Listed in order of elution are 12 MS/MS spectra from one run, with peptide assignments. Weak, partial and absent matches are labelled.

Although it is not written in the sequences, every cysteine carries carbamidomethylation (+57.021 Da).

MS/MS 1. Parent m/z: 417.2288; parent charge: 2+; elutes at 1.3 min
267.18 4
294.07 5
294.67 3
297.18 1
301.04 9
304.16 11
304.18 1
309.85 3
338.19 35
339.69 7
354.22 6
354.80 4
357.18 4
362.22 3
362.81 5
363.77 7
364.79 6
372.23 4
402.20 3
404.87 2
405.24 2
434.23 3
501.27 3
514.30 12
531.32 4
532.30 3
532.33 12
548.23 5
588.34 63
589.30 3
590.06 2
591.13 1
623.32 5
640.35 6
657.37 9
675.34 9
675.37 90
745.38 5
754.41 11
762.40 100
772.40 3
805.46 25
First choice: ASSGKVER
Chance of being right: 0.99
Precursor error: +3.3 ppm
Protein's organism: Caulobacter vibrioides
Precursor neutral mass: 832.443 Da
Order taken from the database: K5-V6, E7-R8
Fragment assignments: 762.40 is y(7); 675.37 is y(6); 588.34 is y(5); 338.19 is y(6)(2+); 514.30 is y(4)-17; 304.16 is y(2); 657.37 is y(6)-18; 745.38 is y(7)-17; 531.32 is y(4); 294.67 is y(5)(2+)

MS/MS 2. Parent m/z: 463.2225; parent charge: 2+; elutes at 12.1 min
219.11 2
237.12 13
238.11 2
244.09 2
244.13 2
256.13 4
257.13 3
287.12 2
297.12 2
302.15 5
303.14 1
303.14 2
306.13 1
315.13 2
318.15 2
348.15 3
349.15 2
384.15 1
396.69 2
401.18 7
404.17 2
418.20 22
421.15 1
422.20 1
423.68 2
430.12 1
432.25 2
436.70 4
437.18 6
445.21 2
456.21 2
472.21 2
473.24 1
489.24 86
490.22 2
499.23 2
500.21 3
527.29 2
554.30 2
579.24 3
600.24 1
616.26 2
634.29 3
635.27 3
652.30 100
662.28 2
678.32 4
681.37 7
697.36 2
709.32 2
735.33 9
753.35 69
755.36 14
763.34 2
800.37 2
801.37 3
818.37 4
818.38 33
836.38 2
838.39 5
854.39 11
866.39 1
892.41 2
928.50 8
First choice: ATTYANER
Chance of being right: 0.99
Precursor error: +0.4 ppm
Protein's organism: Caulobacter vibrioides
Precursor neutral mass: 924.430 Da
Order taken from the database: N6-R8
Fragment assignments: 652.30 is y(5); 489.24 is y(4); 753.35 is y(6); 418.20 is y(3); 854.39 is y(7); 735.33 is y(6)-18; 401.18 is y(3)-17; 256.13 is b(3)-18; 634.29 is y(5)-18; 635.27 is y(5)-17; 349.15 is internal YAN; 472.21 is y(4)-17; 836.38 is y(7)-18; 244.09 is internal NE; 297.12 is internal ANE-18; 318.15 is y(5)-17(2+); 315.13 is internal ANE

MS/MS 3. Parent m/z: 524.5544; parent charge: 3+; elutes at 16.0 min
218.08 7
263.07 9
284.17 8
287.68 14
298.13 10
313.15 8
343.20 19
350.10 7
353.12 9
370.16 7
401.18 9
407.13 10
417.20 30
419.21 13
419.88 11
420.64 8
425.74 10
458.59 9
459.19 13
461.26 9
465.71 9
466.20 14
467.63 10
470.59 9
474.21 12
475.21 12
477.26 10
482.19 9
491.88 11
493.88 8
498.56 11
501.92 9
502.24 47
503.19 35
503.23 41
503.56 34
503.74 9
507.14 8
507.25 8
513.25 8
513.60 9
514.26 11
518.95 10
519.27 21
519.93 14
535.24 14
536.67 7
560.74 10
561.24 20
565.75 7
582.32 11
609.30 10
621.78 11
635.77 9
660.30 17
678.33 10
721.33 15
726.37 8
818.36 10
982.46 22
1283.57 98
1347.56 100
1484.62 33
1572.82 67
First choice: SHYDM[Oxidation]SPEDYRR
Chance of being right: 0.90
Precursor error: -3.6 ppm
Protein's organism: Caulobacter vibrioides
Precursor neutral mass: 1570.641 Da
Order taken from the database: Y3-D4, M5-E8, D9-R12
Fragment assignments: 1347.56 is y(10); 1283.57 is y(10)-64; 503.19 is b(4); 1484.62 is y(11); 721.33 is y(5)-17; 535.24 is y(8)(2+); 609.30 is y(4); 477.26 is y(3)-17; 818.36 is y(6)-17; 350.10 is internal DM[Oxidation]S

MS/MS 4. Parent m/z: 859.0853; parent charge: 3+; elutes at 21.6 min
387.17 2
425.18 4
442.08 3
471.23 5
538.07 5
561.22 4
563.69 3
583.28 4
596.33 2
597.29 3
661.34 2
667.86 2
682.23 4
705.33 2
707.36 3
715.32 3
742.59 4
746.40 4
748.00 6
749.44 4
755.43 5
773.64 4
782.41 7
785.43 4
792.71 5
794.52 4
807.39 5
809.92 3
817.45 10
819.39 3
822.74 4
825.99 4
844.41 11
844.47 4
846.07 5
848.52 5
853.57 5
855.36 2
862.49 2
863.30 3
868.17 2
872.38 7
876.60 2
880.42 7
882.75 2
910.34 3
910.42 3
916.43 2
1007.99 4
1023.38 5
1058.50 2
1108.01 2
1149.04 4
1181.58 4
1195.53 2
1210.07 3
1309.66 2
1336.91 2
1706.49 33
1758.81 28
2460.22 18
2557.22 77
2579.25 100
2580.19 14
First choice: DDRPSTTTYRPAPQGDRPFNQR
Chance of being right: 0.60
Precursor neutral mass: 2574.234 Da
Fragment assignments: 1758.81 is b(16); 2460.22 is y(21); 817.45 is y(6); 597.29 is b(10)(2+); 387.17 is b(3); 661.34 is y(5)

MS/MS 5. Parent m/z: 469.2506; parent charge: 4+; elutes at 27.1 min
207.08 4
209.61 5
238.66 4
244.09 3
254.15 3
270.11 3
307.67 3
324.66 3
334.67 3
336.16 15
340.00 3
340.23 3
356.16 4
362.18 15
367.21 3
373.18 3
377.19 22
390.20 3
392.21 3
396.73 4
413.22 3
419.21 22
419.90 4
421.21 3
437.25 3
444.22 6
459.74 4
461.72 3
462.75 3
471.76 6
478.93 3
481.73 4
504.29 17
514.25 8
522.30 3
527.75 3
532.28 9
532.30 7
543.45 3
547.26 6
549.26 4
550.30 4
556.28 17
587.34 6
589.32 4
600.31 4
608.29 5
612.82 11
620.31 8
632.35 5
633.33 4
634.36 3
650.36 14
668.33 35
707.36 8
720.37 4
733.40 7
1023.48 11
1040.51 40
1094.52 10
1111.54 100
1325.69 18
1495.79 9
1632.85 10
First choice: QLHGLTIASERPGHAMR
Chance of being right: 0.99
Precursor error: -0.4 ppm
Protein's organism: Caulobacter vibrioides
Precursor neutral mass: 1872.973 Da
Order taken from the database: Q1-L2, G4-L5, S9-R11, P12-G13, A15-R17
Fragment assignments: 1111.54 is y(10); 1040.51 is y(9); 668.33 is y(6); 419.21 is b(4)-17; 377.19 is y(3); 1325.69 is y(12); 556.28 is y(10)(2+); 362.18 is b(3)-17; 650.36 is b(6); 1023.48 is y(9)-17; 612.82 is y(11)(2+); 1632.85 is y(15); 1094.52 is y(10)-17; 1495.79 is y(14); 532.28 is b(5)-17; 514.25 is y(4); 547.26 is y(10)-18(2+); 444.22 is internal ASER; 209.61 is b(4)-18(2+); 632.35 is b(6)-18; 633.33 is b(6)-17; 334.67 is y(6)(2+)

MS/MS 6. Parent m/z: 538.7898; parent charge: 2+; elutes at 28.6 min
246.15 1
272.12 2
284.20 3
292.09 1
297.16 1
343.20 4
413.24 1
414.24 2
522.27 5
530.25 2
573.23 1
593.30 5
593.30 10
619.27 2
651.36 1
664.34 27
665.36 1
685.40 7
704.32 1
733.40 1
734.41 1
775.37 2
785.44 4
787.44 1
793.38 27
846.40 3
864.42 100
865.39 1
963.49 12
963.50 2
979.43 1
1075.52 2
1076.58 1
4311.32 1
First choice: IVAEAAEFAR
Chance of being right: 0.99
Precursor error: -1.1 ppm
Protein's organism: Caulobacter vibrioides
Precursor neutral mass: 1075.565 Da
Order taken from the database: E7-F8, A9-R10
Fragment assignments: 864.42 is y(8); 793.38 is y(7); 664.34 is y(6); 963.49 is y(9); 593.30 is y(5); 522.27 is y(4); 284.20 is b(3); 272.12 is internal AEA; 775.37 is y(7)-18; 1076.58 is precursor; 413.24 is b(4); 297.16 is y(5)(2+); 246.15 is y(2)

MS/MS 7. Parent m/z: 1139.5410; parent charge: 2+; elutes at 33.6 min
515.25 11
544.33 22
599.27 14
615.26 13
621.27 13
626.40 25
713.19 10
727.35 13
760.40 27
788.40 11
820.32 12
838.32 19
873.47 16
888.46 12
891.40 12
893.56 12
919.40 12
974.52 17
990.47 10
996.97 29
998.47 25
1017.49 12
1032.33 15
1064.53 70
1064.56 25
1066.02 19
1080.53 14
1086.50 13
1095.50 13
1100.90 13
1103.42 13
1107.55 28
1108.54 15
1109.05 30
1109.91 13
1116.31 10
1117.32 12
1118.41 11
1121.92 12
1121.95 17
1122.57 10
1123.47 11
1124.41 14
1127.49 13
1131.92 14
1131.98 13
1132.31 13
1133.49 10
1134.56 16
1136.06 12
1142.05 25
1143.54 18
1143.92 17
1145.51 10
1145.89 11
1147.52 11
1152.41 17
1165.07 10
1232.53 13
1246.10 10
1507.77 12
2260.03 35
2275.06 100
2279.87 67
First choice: WVSEAAQM[Oxidation]AEGGATLSEGQLAR
Chance of being right: 0.90
Precursor error: -0.9 ppm
Protein's organism: Caulobacter vibrioides
Precursor neutral mass: 2277.067 Da
Order taken from the database: W1-V2, S3-M8, A9-A13, S16-E17, G18-R22
Fragment assignments: 996.97 is y(20)(2+); 760.40 is y(7); 544.33 is y(5); 974.52 is y(9); 873.47 is y(8); 919.40 is b(8); 891.40 is a(8)

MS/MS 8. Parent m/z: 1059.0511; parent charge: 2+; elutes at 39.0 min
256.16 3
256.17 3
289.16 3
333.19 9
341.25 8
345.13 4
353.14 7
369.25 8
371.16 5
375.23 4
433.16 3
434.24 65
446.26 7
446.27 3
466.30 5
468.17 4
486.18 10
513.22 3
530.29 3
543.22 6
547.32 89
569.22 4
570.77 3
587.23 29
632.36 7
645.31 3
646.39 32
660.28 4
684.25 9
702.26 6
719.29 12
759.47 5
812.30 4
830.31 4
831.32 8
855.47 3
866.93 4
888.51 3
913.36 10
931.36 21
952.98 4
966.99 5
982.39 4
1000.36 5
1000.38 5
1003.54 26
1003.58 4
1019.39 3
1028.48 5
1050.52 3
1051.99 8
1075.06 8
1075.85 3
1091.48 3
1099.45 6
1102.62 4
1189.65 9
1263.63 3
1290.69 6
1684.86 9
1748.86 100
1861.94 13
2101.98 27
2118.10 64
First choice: LAALPPYQGGGEM[Oxidation]IASVALDK
Chance of being right: 0.90
Precursor error: +0.1 ppm
Protein's organism: Caulobacter vibrioides
Precursor neutral mass: 2116.088 Da
Order taken from the database: L1-A2, P6-Q8, G9-A15, S16-V17, L19-K21
Fragment assignments: 1748.86 is y(17); 1861.94 is y(18); 1684.86 is y(17)-64; 369.25 is b(4); 632.36 is y(6); 446.26 is y(4); 966.99 is y(19)(2+); 466.30 is b(5); 375.23 is y(3); 1050.52 is precursor-17(2+); 1263.63 is y(13); 256.16 is b(3)

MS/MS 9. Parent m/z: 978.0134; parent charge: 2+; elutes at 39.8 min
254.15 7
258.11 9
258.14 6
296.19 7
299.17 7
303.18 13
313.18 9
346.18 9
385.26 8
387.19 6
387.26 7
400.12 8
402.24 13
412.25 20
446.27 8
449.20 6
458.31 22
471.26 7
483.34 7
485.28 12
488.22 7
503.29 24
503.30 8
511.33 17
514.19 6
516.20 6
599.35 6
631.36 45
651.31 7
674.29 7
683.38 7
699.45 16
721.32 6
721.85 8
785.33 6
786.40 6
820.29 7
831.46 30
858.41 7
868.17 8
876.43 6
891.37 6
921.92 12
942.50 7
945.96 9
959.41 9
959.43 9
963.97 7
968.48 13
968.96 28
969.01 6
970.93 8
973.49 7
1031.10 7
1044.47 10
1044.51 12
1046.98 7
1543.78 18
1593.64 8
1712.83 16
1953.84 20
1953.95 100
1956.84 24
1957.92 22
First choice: ALAGVVGDNDDQTAGIAIVR
Chance of being right: 0.90
Precursor error: +0.1 ppm
Protein's organism: Caulobacter vibrioides
Precursor neutral mass: 1954.012 Da
Order taken from the database: L2-V5, G7-D8, N9-T13, A14-I16, A17-R20
Fragment assignments: 458.31 is y(4); 412.25 is b(5); 1543.78 is y(15); 511.33 is b(6); 699.45 is y(7); 683.38 is b(8); 942.50 is y(19)(2+); 969.01 is precursor-18(2+)
Likely also present: AMGLDDDLGAYSLQTVGAR (2+), giving 303.18 is y(3); 488.22 is b(5); 503.29 is y(5); 631.36 is y(6)

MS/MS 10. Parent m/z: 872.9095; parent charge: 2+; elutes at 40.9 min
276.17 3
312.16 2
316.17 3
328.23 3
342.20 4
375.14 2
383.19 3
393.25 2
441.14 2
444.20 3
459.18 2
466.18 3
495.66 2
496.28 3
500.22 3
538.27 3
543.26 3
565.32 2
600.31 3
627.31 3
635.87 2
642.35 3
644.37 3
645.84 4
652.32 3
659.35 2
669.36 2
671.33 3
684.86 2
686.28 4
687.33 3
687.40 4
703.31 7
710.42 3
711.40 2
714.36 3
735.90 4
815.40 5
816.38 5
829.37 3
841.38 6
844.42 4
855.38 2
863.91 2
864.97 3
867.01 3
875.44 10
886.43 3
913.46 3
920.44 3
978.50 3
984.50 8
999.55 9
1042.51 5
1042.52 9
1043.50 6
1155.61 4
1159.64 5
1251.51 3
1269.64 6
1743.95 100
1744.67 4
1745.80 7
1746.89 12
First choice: DQMTNLGVAYVCFAR
Chance of being right: 0.60
Alternative assignments: DQMTNIGVAYVCFAR (0.30)
Precursor neutral mass: 1743.804 Da
Fragment assignments (best match): 703.31 is b(6); 1043.50 is y(9) M+1; 1269.64 is y(11); 841.38 is b(8)-18; 815.40 is y(6); 1042.51 is y(9); 1155.61 is y(10); 686.28 is b(6)-17; 886.43 is y(7); 652.32 is y(5); 863.91 is precursor-18(2+)

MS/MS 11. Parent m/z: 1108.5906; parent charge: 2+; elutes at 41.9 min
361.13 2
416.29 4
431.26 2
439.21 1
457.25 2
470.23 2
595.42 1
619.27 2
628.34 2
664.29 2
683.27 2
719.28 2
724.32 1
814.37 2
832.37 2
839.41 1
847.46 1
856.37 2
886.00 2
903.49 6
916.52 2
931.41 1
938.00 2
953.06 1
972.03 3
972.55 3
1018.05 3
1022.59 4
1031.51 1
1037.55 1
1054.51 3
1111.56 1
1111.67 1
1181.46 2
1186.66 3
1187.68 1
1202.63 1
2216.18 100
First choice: GDTATSGEIVVALVGEEATLKR
Chance of being right: 0.90
Precursor error: -1.3 ppm
Protein's organism: Caulobacter vibrioides
Precursor neutral mass: 2215.167 Da
Order taken from the database: G1-T3, A4-T5, S6-E8, A12-T19, L20-R22
Fragment assignments: 416.29 is y(3); 972.03 is y(19)(2+); 1186.66 is y(11); 886.00 is y(17)(2+); 719.28 is b(8); 832.37 is b(9)

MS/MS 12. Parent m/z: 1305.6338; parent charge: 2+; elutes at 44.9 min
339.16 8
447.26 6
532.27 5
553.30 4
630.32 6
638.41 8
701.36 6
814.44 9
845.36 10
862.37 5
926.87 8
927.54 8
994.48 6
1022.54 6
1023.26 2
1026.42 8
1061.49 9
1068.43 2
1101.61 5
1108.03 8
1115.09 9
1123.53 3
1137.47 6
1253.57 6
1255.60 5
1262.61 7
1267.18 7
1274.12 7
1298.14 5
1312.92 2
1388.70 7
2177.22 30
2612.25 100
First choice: SPVSTVCMGM[Oxidation]AASMGSLLLAAGAAGQR
Chance of being right: 0.45
Alternative assignments: SPVSTVCMGMAASM[Oxidation]GSLLLAAGAAGQR (0.10)
Precursor neutral mass: 2609.253 Da
Fragment assignments (best match): 1061.49 is y(22)-17(2+); 814.44 is y(9); 927.54 is y(10); 701.36 is y(8); 1137.47 is b(11); 1253.57 is y(26)-17(2+); 630.32 is y(7); 862.37 is b(8); 553.30 is b(6)-18

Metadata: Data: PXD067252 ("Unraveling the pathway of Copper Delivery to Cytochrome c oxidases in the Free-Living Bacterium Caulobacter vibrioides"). The sample was taken from Caulobacter vibrioides NA1000. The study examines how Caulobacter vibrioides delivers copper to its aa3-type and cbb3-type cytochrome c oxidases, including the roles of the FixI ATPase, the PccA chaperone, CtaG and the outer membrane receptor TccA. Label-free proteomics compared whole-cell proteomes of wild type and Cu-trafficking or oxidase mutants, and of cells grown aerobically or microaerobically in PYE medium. Protein cleavage by trypsin. The mass spectrometer was timsTOF Pro.